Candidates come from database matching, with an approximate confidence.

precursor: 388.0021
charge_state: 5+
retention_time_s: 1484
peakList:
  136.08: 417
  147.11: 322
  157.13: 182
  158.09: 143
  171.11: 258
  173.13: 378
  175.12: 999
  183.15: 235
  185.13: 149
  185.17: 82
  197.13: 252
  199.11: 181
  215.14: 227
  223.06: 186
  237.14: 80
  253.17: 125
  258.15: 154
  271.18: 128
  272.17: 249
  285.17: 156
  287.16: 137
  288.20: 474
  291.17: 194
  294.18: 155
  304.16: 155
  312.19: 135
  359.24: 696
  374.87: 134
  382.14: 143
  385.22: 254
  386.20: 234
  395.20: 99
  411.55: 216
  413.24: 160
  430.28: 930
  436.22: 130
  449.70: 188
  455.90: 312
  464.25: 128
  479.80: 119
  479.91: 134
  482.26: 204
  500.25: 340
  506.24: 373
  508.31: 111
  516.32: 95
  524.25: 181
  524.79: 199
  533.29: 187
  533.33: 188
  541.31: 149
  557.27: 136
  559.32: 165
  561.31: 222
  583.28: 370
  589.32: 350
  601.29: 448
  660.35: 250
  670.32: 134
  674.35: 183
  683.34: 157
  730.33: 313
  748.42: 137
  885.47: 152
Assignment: TPLTSADEHVHSKLEGSK (very strong)
Elemental formula: C82H134N24O30
Calculated monoisotopic mass: 1934.9698 Da
Error: +2.2 ppm
Protein match: Centrosomal protein of 170 kDa (CEP170, Q5SW79)
Residues: 1055-1072
Taxon: Homo sapiens
Order not fixed by the main ion series: T1-P2, S5-A6, D7-E8, H9-V10, S12-K13, L14-E15, G16-S17
Marked peaks: y1 147.11, y3 291.17, y5 533.29, y7 748.42, y8 885.47, y10++ 561.31, y12++ 683.34, y12+++ 455.90, b2 199.11, b3 312.19, b4 413.24, y5-H2O++ 258.15, b3-H2O 294.18, b5-H2O 482.26, a2 171.11
Another precursor seems to contribute: LRDDTEAAIR, charge 3, m/z 387.21; its peaks: y1 175.12, y2 288.20, y3 359.24, b3 385.22, y4 430.28, b4 500.25, y5 559.32, b5 601.29

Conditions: Species listed for the study: Homo sapiens and Mus musculus. Recorded for this sample: strain: hiPSC-derived induced neurons; material: induced neurons; time: 3 weeks; extract: postsynaptic density fraction. Peptides were generated by digestion with trypsin. MS instrument: Q Exactive | fragmentation: HCD.